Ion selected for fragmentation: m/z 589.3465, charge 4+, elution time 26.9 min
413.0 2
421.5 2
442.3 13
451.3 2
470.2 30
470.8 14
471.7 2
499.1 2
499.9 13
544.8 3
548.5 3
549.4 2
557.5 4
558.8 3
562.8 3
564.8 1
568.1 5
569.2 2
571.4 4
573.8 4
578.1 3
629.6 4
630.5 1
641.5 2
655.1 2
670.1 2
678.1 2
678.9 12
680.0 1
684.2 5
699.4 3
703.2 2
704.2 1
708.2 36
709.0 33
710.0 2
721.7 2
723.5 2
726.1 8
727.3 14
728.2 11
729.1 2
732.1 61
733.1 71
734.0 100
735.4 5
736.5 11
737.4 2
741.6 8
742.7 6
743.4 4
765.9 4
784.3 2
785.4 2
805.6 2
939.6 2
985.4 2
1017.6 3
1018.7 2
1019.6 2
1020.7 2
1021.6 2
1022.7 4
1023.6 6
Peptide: (+304.21)-SK(+304.21)DGTGSDDK(+304.21)K(+304.21) (confident)
Molecular formula: C76[13C]28H176N18[15N]8O33 | Bonds covered: 6 of 10 | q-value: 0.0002 | Protein: Microtubule-associated protein tau (MAPT, P10636) | Species: Homo sapiens | Neutral mass: 2353.357 Da | Residues whose order the peaks leave open: S1-K2, G4-G6, S7-D8
Fragment assignments: 451.3 y1+, 442.3 y2++, 499.9 y3++, 708.2 y8++, 765.9 y9++, 470.2 b3++, 578.1 b6++, 678.9 b8++, 736.5 b9++, 727.3 b9-H2O++

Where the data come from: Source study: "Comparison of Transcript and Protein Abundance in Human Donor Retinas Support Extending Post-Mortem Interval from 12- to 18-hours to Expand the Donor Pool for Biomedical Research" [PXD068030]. Organism: Homo sapiens. Experimental condition: material: retina (macular punch inferior to fovea); mixed in multiplex: post-mortem interval 12 h and 18 h, 7 donors; fraction: high pH fraction 24% acetonitrile. The proteins were cleaved with trypsin. Tandem mass spectra were obtained on Orbitrap Eclipse by means of CID fragmentation. Low-resolution MS/MS; allow 0.5 m/z on fragment masses.